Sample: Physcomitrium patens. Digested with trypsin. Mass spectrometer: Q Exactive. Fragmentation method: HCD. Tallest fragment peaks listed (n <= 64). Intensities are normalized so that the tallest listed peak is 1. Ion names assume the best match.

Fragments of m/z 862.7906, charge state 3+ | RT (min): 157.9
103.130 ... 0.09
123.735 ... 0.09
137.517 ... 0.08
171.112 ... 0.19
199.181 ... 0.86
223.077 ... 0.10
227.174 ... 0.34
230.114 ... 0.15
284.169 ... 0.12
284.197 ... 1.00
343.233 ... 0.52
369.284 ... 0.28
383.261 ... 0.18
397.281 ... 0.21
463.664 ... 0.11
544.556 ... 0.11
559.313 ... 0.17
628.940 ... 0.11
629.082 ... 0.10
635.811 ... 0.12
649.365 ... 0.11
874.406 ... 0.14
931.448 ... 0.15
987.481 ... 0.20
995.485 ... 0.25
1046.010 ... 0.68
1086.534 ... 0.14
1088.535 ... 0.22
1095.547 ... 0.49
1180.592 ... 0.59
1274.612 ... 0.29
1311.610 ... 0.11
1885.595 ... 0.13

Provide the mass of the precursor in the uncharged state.
Result 2585.350 Da; calc: (m/z − 1.00728) × 3.

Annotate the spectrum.
171.112 -> int LG | 199.181 -> a2 | 227.174 -> b2 | 230.114 -> int TQ | 284.197 -> b3 | 343.233 -> y3 | 369.284 -> a4 | 397.281 -> b4 | 559.313 -> y5 | 874.406 -> y8 | 931.448 -> y16^2 | 987.481 -> y9 | 995.485 -> y17^2 | 1046.010 -> y18^2 | 1086.534 -> y19-H2O^2 | 1088.535 -> y10 | 1095.547 -> y19^2 | 1180.592 -> y21^2 | 1274.612 -> y11

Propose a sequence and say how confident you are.
LLGLVTQTSVYHWTIEGESEPVK
Confidence: confident, 99%

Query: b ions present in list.
b2, b3 and b4.

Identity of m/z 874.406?
The ion observed at m/z 874.406 is y8. It represents the last 8 residues (EGESEPVK), charge 1+.

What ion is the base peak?
For m/z 284.197, the assignment is b3: the first 3 residues (LLG), charge 1+.